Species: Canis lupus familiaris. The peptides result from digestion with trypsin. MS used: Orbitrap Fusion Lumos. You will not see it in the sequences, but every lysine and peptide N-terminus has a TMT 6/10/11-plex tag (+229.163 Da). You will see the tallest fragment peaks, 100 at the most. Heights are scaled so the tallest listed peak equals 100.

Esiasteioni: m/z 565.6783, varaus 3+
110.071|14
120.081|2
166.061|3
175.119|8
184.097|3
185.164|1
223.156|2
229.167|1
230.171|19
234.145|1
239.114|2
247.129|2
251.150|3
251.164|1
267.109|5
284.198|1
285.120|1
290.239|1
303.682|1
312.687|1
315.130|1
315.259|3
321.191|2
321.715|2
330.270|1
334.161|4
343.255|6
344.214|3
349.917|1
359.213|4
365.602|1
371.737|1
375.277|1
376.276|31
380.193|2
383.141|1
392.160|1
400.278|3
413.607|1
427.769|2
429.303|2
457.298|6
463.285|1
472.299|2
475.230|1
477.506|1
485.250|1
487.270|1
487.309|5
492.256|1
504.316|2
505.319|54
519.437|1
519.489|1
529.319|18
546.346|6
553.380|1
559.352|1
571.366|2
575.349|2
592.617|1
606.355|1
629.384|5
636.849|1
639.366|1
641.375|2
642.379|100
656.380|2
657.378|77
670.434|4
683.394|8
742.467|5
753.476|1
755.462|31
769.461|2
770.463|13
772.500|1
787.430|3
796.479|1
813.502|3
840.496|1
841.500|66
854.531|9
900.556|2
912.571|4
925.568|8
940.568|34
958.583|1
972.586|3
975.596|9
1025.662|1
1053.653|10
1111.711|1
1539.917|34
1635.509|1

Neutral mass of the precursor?
Using (m/z − 1.00728) × 3, the mass is 1694.013 Da.

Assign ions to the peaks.
H immonium = 110.071, internal-IH-CO = 223.156, whole tag = 230.171, internal-HE-CO = 239.114, internal-IH = 251.150, internal-HE = 267.109, internal-IAV = 284.198, y3-H2O++ = 312.687, internal-GEQ = 315.130, a1+ = 315.259, b1+ = 343.255, y1+ = 376.276, internal-IHE = 380.193, b2+ = 400.278, y5++ = 427.769, y6++ = 463.285, y2-H2O+ = 487.309, y2+ = 505.319, b3+ = 529.319, y8-NH3++ = 575.349, a4+ = 629.384, b4-H2O+ = 639.366, y3+ = 642.379, b4+ = 657.378, a5+ = 742.467, y4+ = 755.462, b5+ = 770.463, a6+ = 813.502, b6+ = 841.500, y5+ = 854.531, a7+ = 912.571, y6+ = 925.568, b7+ = 940.568, a8+ = 1025.662, b8+ = 1053.653

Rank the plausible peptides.
1. LGEQIAVIHEK (99%)

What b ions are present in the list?
b1, b2, b3, b4, b5, b6, b7 and b8.

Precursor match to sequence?
Theory gives m/z 565.6784; the error is then -0.1 ppm.

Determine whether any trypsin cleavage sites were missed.
There are none.

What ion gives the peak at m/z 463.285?
m/z 463.285 = y6++; the last 6 residues (AVIHEK), charge 2+.